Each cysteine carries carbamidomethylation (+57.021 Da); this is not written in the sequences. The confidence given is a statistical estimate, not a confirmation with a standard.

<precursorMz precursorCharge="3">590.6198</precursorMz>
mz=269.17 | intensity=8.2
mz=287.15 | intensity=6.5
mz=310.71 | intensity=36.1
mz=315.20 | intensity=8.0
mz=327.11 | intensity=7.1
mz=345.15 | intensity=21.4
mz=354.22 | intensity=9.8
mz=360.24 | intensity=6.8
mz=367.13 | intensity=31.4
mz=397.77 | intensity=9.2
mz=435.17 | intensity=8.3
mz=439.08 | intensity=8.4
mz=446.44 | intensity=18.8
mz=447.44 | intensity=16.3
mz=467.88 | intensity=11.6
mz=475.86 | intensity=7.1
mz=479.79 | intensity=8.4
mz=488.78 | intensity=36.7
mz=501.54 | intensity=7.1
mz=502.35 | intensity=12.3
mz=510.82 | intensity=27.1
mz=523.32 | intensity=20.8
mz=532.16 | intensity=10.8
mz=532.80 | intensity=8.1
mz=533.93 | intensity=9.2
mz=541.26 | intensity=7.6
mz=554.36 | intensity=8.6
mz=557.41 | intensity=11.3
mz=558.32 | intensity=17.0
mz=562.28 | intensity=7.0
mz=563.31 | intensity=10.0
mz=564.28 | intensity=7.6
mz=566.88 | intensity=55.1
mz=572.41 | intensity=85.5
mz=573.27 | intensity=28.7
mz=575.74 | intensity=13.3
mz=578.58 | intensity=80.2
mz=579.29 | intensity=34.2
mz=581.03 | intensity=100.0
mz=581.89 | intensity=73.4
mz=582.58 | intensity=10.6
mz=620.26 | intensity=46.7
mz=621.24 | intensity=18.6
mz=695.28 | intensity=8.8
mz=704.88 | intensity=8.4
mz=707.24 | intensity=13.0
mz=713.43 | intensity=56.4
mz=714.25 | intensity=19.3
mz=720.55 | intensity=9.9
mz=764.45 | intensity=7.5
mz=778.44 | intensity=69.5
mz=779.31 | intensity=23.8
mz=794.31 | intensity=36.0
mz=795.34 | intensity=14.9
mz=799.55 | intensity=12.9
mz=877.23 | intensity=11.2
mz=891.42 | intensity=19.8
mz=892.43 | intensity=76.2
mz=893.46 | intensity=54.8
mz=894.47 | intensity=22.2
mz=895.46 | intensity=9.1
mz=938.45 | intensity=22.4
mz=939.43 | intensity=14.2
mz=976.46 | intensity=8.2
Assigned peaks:
- 360.24: y_4
- 523.32: y_5
- 620.26: y_6
- 310.71: y_6^2+
- 707.24: y_7
- 354.22: y_7^2+
- 794.31: y_8
- 397.77: y_8^2+
- 713.43: y_14^2+
- 799.55: y_16^2+
- 345.15: b_4
- 439.08: b_9^2+
- 976.46: b_10
- 488.78: b_10^2+
- 532.16: b_11^2+
- 575.74: b_12^2+
- 327.11: b_4-H2O
- 479.79: b_10-H2O^2+
- 566.88: b_12-H2O^2+
- 795.34: y_8 M+1
Best candidate: ATATPSGQYVSSPYGAGR, high, 99%
Modified residues: none
Chemical formula: C76H116N22O27
Calculated mass: 1768.8380 Da
Error: -0.3 ppm
Organism: Chlamydomonas reinhardtii
Neutral mass: 1768.838 Da

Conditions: The sample was taken from Chlamydomonas reinhardtii. The sample: run type: fraction series; strain: UTEX 2337 (cell wall-less); material: whole cells; extract: nuclear extract (CelLytic PN kit); method: size exclusion fractionation (BioSep-SEC-s4000), Orbitrap Fusion; fraction: 14. Protease for the digest: trypsin. The fragment scans are low resolution (about ±0.5 m/z).